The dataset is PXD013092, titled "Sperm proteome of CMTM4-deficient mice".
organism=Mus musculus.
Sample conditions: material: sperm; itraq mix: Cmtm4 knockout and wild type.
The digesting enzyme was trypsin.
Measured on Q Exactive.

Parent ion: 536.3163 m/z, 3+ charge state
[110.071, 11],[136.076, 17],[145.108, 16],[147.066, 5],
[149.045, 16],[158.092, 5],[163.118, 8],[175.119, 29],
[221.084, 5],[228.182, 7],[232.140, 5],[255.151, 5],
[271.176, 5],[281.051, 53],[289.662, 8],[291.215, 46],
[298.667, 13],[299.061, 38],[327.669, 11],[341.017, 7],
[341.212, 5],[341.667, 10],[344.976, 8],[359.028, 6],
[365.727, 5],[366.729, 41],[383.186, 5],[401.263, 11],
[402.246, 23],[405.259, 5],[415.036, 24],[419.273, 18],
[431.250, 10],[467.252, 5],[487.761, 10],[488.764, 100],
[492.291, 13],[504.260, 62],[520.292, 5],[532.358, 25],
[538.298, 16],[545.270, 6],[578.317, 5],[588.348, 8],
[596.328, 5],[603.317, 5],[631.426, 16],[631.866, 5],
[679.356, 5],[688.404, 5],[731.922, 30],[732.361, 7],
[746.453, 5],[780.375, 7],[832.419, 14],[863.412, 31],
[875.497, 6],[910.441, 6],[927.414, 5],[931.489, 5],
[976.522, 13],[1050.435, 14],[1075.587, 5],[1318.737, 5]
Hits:
1. [+144.1021]-SLK[+144.1021]DEDVLQK[+144.1021], 99%
PTMs: an iTRAQ 4-plex tag on the N-terminus, an iTRAQ 4-plex tag on K3 and an iTRAQ 4-plex tag on K10
Formula: C62[13C]9H123N16[15N]3O22
Calculated monoisotopic mass: 1605.9303 Da
Error: -2.0 ppm
Intensity explained: 40%
Bonds covered: 8 of 9
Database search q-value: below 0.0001
Protein: Very-long-chain enoyl-CoA reductase (Tecr, Q9CY27)
Protein positions: 58-67
Species: Mus musculus
Neutral mass: 1605.927 Da
Assignments:
* 291.215 = y1
* 419.273 = y2
* 532.358 = y3
* 631.426 = y4
* 746.453 = y5
* 875.497 = y6
* 631.866 = y8^2
* 688.404 = y9^2
* 232.140 = b1
* 366.729 = b4^2
* 431.250 = b5^2
* 976.522 = b6
* 488.764 = b6^2
* 1075.587 = b7
* 538.298 = b7^2
* 401.263 = y2-18
* 402.246 = y2-17
* 145.108 = cleaved tag